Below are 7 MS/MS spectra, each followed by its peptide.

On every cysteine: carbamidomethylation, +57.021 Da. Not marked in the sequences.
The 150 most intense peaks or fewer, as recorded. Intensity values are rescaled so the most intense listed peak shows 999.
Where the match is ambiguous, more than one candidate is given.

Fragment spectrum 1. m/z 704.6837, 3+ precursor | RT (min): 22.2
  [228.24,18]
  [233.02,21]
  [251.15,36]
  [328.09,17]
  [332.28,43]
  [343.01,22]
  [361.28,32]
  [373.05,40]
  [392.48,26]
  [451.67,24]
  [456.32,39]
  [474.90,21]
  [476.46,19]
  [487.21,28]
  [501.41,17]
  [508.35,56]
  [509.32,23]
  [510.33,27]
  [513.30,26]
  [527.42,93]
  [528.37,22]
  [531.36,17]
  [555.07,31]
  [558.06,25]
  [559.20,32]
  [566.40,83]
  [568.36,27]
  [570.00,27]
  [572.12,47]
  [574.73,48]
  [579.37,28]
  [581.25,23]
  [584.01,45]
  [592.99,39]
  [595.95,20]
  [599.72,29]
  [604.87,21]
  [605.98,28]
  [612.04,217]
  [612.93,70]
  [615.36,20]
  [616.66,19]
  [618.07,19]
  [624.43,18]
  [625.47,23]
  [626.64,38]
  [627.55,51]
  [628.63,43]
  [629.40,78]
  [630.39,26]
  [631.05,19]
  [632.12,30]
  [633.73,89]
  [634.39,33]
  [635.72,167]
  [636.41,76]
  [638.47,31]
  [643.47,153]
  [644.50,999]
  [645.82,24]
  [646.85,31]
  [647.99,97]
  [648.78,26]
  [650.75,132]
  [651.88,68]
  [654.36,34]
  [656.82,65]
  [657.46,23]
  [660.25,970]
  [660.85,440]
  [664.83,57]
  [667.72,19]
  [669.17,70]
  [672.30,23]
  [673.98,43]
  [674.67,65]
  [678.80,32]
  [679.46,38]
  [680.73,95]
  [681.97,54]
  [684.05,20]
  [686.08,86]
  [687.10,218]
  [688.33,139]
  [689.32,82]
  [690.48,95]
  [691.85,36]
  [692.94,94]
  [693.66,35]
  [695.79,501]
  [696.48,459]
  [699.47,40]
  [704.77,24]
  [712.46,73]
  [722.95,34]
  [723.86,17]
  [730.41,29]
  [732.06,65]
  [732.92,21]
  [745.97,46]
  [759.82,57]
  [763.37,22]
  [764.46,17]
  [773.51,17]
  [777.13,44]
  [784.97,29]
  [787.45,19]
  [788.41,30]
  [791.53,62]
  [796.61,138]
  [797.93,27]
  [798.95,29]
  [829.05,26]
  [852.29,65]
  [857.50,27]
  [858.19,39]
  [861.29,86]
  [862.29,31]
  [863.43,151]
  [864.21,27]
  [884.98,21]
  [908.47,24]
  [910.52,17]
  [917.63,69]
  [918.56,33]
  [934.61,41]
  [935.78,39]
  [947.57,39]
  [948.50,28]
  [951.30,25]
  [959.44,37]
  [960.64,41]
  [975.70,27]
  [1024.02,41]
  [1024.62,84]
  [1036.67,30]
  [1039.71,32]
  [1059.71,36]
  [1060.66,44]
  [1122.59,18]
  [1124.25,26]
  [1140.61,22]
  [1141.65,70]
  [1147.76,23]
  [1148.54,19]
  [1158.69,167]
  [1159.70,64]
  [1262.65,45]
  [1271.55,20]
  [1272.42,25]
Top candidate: YDLEESKNRDATYAAPLR, probability 99%
Modified residues: none; Bond coverage: 8 of 17; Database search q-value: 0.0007; Protein's organism: Staphylococcus aureus
Matched peaks:
456.32 → y_4
527.42 → y_5 +A
690.48 → y_6 +Y
791.53 → y_7 +T
796.61 → y_14++
861.29 → y_15++ +E
612.04 → y_16+++ +L
650.75 → y_17+++ +D
660.85 → b_11++
644.50 → y_17-H2O+++
528.37 → y_5 M+1

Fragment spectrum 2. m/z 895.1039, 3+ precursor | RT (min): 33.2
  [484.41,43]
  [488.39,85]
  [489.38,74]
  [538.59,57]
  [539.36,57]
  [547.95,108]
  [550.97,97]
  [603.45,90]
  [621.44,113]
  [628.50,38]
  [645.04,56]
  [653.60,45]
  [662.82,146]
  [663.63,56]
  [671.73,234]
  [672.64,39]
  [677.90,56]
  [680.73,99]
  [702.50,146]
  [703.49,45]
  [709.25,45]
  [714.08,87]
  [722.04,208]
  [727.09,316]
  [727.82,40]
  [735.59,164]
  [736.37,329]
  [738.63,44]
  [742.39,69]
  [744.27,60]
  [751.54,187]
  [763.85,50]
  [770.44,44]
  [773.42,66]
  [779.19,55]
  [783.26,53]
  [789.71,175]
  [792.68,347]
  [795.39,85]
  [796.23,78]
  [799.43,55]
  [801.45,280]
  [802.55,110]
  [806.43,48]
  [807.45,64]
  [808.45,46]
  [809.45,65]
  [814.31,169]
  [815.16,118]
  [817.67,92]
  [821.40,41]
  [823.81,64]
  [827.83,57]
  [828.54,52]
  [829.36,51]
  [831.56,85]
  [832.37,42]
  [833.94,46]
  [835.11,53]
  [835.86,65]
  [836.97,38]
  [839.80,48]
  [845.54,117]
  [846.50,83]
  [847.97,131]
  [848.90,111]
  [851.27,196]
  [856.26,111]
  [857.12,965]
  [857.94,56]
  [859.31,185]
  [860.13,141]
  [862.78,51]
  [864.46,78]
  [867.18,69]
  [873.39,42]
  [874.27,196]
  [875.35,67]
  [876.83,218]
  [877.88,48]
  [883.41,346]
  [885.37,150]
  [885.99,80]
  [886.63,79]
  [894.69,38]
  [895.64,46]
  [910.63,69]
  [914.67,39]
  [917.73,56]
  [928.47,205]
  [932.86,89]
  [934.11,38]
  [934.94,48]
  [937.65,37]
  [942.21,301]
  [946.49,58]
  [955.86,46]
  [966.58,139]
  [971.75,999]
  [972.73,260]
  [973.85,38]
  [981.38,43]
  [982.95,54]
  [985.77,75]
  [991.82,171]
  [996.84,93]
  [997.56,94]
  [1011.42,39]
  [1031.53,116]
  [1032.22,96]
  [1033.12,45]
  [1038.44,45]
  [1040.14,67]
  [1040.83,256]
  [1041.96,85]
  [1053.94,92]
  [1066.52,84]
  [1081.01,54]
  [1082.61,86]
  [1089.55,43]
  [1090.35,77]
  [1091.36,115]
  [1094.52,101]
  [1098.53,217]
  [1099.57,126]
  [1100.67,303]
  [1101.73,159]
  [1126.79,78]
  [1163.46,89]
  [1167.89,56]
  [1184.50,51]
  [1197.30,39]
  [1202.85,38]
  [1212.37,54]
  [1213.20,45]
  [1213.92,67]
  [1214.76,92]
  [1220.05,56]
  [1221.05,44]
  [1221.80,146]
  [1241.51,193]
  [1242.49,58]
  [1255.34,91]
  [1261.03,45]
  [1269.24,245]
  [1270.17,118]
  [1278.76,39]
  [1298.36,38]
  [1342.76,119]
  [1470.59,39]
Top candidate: DSDDATHSHQFTQIEGLVVDKNVK, probability 99%
Modified residues: none; Bond coverage: 12 of 23; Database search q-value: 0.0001
Matched peaks:
488.39 → y_4
603.45 → y_5 +D
702.50 → y_6 +V
801.45 → y_7 +V
914.67 → y_8 +L
1100.67 → y_10 +EG
550.97 → y_10++
722.04 → y_13++ +TQI
795.39 → y_14++ +F
789.71 → y_21+++
742.39 → b_7
1094.52 → b_10 +SHQ
547.95 → b_10++
1241.51 → b_11 +F
621.44 → b_11++
1470.59 → b_13 +TQ
792.68 → b_14++ +I
885.37 → b_16++ +EG
942.21 → b_17++ +L
991.82 → b_18++ +V
1098.53 → b_20++ +VD
1269.24 → b_23++ +KNV
671.73 → y_12++ or b_12++
857.12 → b_15++ or y_23+++
971.75 → y_9 or y_17++
703.49 → y_6 M+1
802.55 → y_7 M+1
1101.73 → y_10 M+1
1242.49 → b_11 M+1

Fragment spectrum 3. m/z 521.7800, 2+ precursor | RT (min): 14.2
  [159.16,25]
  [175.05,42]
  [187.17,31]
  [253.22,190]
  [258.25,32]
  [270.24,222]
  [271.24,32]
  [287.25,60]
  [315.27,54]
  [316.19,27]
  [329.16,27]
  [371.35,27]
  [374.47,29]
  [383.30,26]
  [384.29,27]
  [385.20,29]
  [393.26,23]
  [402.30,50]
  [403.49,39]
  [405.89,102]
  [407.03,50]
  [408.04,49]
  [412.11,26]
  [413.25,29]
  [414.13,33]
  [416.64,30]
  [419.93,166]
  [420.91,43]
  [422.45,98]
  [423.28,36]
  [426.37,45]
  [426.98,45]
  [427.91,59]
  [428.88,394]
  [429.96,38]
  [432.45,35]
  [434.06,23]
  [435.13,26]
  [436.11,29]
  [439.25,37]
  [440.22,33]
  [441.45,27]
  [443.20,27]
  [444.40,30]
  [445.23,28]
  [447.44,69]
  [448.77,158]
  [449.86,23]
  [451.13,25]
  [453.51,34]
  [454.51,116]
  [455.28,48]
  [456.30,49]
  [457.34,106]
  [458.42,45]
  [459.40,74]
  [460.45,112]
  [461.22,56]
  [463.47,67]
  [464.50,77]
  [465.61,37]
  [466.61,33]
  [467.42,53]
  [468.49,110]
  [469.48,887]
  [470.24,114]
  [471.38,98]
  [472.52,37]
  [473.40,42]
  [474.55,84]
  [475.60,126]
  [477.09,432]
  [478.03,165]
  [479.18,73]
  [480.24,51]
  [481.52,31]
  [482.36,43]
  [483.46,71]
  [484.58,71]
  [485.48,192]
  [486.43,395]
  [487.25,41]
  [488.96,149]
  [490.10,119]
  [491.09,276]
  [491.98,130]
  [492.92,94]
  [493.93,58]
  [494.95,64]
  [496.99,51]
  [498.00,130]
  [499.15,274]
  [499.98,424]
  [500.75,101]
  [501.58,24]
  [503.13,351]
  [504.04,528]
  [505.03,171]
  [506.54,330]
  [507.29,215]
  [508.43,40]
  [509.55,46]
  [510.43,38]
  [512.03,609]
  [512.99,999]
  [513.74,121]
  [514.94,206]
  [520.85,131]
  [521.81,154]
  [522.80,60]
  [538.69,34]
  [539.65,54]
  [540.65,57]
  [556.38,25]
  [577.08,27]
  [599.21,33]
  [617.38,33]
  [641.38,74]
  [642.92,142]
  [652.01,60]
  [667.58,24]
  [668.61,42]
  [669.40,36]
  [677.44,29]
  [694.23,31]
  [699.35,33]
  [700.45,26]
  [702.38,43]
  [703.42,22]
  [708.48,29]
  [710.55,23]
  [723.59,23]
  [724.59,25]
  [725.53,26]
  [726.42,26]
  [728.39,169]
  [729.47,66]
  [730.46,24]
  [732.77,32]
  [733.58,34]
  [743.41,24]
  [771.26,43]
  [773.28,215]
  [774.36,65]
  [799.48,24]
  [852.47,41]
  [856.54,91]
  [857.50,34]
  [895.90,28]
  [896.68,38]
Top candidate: SVQSPTQAPK, probability 95%
Modified residues: none; Bond coverage: 5 of 9; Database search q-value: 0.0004
Matched peaks:
443.20 → y_4
641.38 → y_6 +PT
856.54 → y_8 +QS
428.88 → y_8++
187.17 → b_2 +SV
499.15 → b_5 +QSP
799.48 → b_8 +TQA
385.20 → b_4-NH3
159.16 → a_2
728.39 → y_7 or b_7
512.99 → p-H2O++
857.50 → y_8 M+1

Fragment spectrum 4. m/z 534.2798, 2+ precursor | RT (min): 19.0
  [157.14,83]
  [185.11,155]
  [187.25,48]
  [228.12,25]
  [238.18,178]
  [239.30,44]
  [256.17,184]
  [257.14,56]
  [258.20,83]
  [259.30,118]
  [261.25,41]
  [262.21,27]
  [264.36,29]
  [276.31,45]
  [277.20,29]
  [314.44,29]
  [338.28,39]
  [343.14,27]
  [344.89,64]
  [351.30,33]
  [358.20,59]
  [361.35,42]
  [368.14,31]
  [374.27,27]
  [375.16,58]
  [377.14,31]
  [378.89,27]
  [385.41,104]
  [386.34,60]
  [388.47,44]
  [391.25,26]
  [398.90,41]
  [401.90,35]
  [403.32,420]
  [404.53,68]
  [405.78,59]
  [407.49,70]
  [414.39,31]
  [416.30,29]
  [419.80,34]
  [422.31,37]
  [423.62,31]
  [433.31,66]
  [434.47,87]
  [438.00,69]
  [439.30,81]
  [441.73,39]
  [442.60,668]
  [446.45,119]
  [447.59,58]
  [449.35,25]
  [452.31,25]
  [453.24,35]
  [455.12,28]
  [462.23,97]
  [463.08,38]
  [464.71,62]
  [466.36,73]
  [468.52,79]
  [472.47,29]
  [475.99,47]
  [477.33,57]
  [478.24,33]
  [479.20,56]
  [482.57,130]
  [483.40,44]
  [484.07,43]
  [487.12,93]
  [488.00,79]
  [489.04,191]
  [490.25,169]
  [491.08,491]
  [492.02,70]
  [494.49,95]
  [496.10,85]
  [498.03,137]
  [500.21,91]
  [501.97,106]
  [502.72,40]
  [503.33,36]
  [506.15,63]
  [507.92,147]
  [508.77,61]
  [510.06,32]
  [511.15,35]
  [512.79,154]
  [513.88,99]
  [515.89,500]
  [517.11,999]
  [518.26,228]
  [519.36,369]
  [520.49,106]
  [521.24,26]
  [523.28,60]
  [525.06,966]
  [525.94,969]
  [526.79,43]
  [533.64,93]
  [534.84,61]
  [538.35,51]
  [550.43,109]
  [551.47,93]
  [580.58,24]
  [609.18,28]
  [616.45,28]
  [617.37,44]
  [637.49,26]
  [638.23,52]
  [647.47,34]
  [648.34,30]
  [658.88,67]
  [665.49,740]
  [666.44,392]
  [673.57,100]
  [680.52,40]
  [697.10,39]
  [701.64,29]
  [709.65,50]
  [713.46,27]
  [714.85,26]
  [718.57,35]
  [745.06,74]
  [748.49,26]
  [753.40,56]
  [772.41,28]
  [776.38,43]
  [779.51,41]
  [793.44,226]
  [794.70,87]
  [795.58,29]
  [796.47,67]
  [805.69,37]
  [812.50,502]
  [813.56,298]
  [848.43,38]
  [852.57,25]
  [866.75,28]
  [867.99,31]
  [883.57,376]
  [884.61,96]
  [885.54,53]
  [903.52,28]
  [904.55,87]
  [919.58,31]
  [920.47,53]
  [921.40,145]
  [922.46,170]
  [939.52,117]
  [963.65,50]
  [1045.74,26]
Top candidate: SPAFFDKQK, probability 99%
Modified residues: none; Bond coverage: 7 of 8; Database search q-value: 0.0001; Protein's organism: Staphylococcus aureus
Matched peaks:
665.49 → y_5
812.50 → y_6 +F
883.57 → y_7 +A
442.60 → y_7++
491.08 → y_8++ +P
185.11 → b_2 +SP
256.17 → b_3 +A
550.43 → b_5 +FF
793.44 → b_7 +DK
921.40 → b_8 +Q
258.20 → y_2-NH3
238.18 → b_3-H2O
776.38 → b_7-NH3
903.52 → b_8-H2O
904.55 → b_8-NH3
157.14 → a_2
385.41 → y_3-H2O or b_4-H2O
403.32 → y_3 or b_4
525.06 → p-H2O++
666.44 → y_5 M+1
813.56 → y_6 M+1
884.61 → y_7 M+1

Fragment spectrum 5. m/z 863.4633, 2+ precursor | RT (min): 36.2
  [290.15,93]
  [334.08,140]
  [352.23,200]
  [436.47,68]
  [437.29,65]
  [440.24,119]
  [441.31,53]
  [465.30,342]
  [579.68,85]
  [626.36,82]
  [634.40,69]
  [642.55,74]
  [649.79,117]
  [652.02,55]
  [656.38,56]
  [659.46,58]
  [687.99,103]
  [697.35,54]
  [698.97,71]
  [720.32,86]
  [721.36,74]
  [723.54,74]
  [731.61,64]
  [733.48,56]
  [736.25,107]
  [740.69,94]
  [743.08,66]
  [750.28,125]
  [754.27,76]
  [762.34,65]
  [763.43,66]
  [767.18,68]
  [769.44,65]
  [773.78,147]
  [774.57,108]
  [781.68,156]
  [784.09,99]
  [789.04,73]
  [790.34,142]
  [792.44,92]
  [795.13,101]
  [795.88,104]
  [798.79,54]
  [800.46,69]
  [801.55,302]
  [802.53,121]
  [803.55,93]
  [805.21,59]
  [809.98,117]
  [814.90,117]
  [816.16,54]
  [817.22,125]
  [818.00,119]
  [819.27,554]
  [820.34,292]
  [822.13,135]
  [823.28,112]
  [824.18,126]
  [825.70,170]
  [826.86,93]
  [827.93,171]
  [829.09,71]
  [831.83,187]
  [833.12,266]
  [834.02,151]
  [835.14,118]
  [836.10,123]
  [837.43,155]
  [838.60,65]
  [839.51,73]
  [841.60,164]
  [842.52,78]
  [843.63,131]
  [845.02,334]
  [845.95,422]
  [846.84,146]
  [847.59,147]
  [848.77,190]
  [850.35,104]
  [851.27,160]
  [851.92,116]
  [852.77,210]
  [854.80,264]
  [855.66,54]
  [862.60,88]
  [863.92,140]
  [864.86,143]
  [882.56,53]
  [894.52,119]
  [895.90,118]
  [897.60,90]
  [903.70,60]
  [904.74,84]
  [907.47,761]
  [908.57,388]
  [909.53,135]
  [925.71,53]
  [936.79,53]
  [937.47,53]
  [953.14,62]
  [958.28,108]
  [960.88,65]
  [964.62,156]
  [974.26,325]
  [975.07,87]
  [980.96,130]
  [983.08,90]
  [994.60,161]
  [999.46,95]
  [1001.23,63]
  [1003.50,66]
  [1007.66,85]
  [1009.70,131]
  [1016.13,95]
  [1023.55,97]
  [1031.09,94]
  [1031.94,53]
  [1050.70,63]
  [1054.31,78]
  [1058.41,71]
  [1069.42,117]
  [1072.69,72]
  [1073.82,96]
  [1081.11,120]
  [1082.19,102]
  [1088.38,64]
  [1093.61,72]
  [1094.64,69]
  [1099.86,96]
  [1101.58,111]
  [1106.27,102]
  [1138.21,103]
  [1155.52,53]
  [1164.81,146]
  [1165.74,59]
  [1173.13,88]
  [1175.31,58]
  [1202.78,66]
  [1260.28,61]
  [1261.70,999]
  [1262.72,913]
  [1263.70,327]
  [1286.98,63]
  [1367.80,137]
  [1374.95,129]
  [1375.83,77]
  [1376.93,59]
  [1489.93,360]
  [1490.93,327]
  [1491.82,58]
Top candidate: HVDLPASVPLAWGAHR, probability 99%
Modified residues: none; Bond coverage: 11 of 15; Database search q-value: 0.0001; Protein's organism: Staphylococcus aureus
Matched peaks:
440.24 → y_4
626.36 → y_5 +W
697.35 → y_6 +A
907.47 → y_8 +PL
1093.61 → y_10 +SV
1164.81 → y_11 +A
1261.70 → y_12 +P
687.99 → y_13++ +L
1489.93 → y_14 +D
795.13 → y_15++ +V
352.23 → b_3 +HVD
465.30 → b_4 +L
720.32 → b_7 +PAS
792.44 → y_7-H2O
801.55 → b_8-H2O
1072.69 → a_11
802.53 → b_8-H2O M+1
908.57 → y_8 M+1
1165.74 → y_11 M+1
1262.72 → y_12 M+1
1490.93 → y_14 M+1

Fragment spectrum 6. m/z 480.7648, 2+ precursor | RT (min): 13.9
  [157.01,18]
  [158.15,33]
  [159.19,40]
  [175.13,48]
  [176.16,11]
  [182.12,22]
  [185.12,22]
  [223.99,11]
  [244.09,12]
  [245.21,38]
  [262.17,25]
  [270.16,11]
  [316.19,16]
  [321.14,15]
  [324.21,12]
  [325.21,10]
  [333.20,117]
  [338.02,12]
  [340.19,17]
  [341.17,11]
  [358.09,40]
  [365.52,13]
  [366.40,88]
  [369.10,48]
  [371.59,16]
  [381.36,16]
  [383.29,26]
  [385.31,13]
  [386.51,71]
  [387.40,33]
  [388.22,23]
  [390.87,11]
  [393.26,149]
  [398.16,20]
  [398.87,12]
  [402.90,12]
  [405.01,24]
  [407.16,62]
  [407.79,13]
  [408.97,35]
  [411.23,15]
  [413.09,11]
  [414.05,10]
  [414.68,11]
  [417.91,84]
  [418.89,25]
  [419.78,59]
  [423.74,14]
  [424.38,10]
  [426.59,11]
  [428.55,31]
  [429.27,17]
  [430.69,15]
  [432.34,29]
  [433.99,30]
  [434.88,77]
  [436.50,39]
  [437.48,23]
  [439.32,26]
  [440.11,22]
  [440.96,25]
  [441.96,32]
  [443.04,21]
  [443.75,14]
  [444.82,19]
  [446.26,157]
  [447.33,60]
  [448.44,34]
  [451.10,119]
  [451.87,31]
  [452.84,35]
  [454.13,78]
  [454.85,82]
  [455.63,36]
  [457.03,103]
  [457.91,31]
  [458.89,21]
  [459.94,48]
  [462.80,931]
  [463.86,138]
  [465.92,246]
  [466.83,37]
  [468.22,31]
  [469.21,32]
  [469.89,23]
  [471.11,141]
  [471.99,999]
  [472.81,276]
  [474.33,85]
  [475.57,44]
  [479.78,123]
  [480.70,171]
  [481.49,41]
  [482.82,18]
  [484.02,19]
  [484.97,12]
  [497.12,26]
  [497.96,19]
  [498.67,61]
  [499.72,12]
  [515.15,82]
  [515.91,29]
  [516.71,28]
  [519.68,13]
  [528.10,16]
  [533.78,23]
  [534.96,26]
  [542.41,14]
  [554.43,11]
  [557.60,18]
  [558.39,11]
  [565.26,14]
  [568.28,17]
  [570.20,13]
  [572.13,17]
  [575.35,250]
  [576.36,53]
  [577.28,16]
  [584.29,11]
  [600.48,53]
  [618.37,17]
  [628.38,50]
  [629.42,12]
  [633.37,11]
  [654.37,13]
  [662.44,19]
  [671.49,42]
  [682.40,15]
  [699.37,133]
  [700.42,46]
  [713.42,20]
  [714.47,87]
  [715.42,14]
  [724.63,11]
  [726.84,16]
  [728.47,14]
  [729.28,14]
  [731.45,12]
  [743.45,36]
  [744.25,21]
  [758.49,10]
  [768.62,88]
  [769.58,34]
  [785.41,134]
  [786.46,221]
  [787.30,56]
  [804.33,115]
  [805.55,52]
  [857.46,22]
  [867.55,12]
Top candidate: SAARELASR, probability 99%
Modified residues: none; Bond coverage: 6 of 8; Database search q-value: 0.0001; Protein's organism: Staphylococcus aureus
Matched peaks:
175.13 → y_1 +R
262.17 → y_2 +S
333.20 → y_3 +A
446.26 → y_4 +L
575.35 → y_5 +E
366.40 → y_6++ +R
515.15 → b_5
628.38 → b_6 +L
699.37 → b_7 +A
786.46 → b_8 +S
714.47 → y_6-NH3
785.41 → y_7-NH3
471.99 → p-H2O++
447.33 → y_4 M+1
576.36 → y_5 M+1
629.42 → b_6 M+1
700.42 → b_7 M+1
715.42 → y_6-NH3 M+1
787.30 → b_8 M+1

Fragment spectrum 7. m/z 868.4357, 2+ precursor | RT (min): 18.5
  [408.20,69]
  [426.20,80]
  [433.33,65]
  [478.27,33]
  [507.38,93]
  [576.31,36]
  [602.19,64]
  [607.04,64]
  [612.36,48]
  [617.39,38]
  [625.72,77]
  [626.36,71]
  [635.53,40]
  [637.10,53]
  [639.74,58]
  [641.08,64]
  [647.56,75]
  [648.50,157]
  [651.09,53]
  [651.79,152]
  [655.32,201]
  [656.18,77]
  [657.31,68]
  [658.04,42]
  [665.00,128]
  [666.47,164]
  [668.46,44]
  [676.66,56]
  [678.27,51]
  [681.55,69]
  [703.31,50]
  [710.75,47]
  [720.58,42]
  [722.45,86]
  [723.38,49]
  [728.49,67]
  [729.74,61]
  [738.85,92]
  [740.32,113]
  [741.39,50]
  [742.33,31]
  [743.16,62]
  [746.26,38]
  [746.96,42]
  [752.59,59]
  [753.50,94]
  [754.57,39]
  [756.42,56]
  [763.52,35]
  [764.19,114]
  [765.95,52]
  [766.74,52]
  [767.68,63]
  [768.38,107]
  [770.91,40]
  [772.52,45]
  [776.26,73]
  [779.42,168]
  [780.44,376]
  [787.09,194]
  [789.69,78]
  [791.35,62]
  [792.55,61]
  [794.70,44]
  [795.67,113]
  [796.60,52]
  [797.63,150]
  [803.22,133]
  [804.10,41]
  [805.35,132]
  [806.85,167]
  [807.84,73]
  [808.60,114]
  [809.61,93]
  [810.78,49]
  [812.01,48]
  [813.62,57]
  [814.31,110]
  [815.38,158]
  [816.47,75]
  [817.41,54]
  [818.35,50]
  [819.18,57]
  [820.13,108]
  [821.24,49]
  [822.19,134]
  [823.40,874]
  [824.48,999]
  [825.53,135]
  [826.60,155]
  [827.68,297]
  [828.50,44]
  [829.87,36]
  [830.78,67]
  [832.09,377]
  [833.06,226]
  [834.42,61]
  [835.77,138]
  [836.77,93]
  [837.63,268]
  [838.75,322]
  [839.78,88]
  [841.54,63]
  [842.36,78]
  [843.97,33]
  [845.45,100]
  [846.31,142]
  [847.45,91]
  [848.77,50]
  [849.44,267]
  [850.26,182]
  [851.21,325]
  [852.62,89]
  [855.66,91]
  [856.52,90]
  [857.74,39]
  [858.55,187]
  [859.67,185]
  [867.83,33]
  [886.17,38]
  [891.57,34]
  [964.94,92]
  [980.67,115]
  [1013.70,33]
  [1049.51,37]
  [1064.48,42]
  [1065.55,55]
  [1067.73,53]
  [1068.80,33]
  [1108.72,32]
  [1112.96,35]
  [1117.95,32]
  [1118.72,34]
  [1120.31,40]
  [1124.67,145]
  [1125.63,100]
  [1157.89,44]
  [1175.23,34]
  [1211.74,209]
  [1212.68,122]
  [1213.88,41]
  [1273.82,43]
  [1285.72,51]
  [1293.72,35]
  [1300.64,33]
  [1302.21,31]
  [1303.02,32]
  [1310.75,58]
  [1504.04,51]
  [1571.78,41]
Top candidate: [Gln->pyro-Glu]-QVAGSVSGSGNQTFKASK, probability 90%
Modified residues: cyclisation to pyroglutamate on the N-terminus; Bond coverage: 5 of 17; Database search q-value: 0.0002
Matched peaks:
433.33 → y_4
980.67 → y_9
1124.67 → y_11 +GS
1211.74 → y_12 +S
1310.75 → y_13 +V
426.20 → b_5
612.36 → b_7 +VS
756.42 → b_9 +GS
1049.51 → y_10-H2O
408.20 → b_5-H2O
507.38 → b_6-H2O
1571.78 → b_17-H2O
1125.63 → y_11 M+1
1212.68 → y_12 M+1

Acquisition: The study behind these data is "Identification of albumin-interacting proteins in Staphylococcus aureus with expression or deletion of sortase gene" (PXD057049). The origin of the sample is Staphylococcus aureus. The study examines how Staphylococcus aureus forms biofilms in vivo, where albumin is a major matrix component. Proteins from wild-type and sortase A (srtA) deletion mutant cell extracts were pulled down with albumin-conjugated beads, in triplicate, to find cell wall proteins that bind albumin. The sample: genotype: wild type; treatment: albumin bait; extract: albumin pull-down. The protease here was trypsin. The fragmentation method was CID, and the measurements were made on LTQ Orbitrap Elite. The fragment scans are low resolution (about ±0.5 m/z).